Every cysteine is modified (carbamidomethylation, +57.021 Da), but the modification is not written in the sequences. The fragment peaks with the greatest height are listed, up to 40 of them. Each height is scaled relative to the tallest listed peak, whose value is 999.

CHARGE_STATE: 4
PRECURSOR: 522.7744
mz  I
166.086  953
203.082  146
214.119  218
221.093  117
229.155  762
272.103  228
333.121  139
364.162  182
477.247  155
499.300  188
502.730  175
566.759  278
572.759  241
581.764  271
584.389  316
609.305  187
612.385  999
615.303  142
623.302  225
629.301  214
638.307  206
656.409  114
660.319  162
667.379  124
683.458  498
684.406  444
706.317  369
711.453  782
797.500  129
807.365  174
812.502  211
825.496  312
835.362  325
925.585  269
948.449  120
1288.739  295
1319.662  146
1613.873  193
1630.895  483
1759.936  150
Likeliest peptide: KVNVSGVKIPEHINDEYF
Estimated confidence: 0.90
Modified residues: none; Molecular formula: C95H146N24O29; Calculated mass: 2087.0688 Da; Share of listed intensity explained: 34%; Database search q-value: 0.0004; Source protein: Large ribosomal subunit protein eL6 (rpl-6, P47991); Location: 128-145; Species: Caenorhabditis elegans; Residues whose order the peaks leave open: K1-V7, P10-H12, I13-D15
Peak assignments:
m/z 166.086: y1
m/z 364.162: int PEH
m/z 477.247: int IPEH
m/z 656.409: a7
m/z 667.379: b7-NH3
m/z 684.406: b7
m/z 706.317: int PEHIND
m/z 812.502: b8
m/z 925.585: b9
m/z 1288.739: b12
m/z 1613.873: b15-NH3
m/z 1630.895: b15
m/z 1759.936: b16

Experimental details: Organism(s): Caenorhabditis elegans. Recorded for this sample: strain: syp-4::ha(ie29); gfp::cosa-1(meIs8); genotype: HA-tagged SYP-4, GFP-tagged COSA-1; material: meiotic nuclei from germline; time: young adult (48 hours after L1); medium: peptone-enriched nematode growth medium with E. coli OP50; treatment: bait: anti-HA antibody (SYP-4::HA); extract: anti-HA immunoprecipitation, in-gel digestion. The sample was digested using chymotrypsin.